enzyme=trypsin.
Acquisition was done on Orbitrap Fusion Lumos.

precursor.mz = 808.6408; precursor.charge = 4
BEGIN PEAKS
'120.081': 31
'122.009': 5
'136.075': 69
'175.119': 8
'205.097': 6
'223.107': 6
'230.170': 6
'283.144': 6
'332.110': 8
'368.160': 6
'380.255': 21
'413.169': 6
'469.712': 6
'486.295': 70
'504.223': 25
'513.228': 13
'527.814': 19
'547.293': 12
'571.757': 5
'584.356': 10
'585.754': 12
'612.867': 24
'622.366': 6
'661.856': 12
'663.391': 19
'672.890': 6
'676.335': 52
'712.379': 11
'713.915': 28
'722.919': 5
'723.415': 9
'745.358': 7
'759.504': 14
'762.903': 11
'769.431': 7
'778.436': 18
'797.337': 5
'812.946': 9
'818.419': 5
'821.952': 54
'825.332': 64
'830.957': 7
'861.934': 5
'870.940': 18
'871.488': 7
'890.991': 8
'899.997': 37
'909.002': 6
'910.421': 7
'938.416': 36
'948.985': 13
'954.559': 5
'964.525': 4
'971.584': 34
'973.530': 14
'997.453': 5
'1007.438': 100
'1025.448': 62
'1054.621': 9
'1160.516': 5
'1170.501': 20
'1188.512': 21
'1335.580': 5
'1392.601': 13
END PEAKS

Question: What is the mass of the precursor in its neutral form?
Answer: In daltons, 3230.534, from (m/z − 1.00728) × 4.

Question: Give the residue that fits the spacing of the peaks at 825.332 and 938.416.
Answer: The gap comes to 113.084. The residue that fits is leucine or isoleucine (L/I), residue mass 113.084.

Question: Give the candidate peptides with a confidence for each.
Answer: [TMT6plex]-STEEC[Methylthio]LSYFGVSETTGLT[Phospho]PDQVK[TMT6plex]R 99%

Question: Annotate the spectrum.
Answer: F immonium at 120.081 | Y immonium at 136.075 | y1 at 175.119 | int(FG) at 205.097 | cleaved tag at 230.170 | int(YFG) at 368.160 | y4²⁺ at 380.255 | y6²⁺ at 486.295 | y7-H3PO4²⁺ at 527.814 | b3 at 547.293 | y8-H3PO4²⁺ at 584.356 | y9-H3PO4²⁺ at 612.867 | y9²⁺ at 661.856 | y10-H3PO4²⁺ at 663.391 | b4 at 676.335 | y10²⁺ at 712.379 | y11-H3PO4²⁺ at 713.915 | y4 at 759.504 | y11²⁺ at 762.903 | y12-H3PO4²⁺ at 778.436 | a5 at 797.337 | y12-H2O²⁺ at 818.419 | y13-H3PO4²⁺ at 821.952 | b5 at 825.332 | y13-H2O²⁺ at 861.934 | y13²⁺ at 870.940 | y14-H3PO4²⁺ at 871.488 | y15-H3PO4²⁺ at 899.997 | a6 at 910.421 | b6 at 938.416 | y15²⁺ at 948.985 | y6-NH3 at 954.559 | y6 at 971.584 | y16-H3PO4²⁺ at 973.530 | a7 at 997.453 | b7-H2O at 1007.438 | b7 at 1025.448 | y7-H3PO4 at 1054.621 | a8 at 1160.516 | b8-H2O at 1170.501 | b8 at 1188.512 | b9 at 1335.580 | b10 at 1392.601

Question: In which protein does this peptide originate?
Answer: Sarcoplasmic/endoplasmic reticulum calcium ATPase 1 (Atp2a1, Q8R429), residues 8 to 31.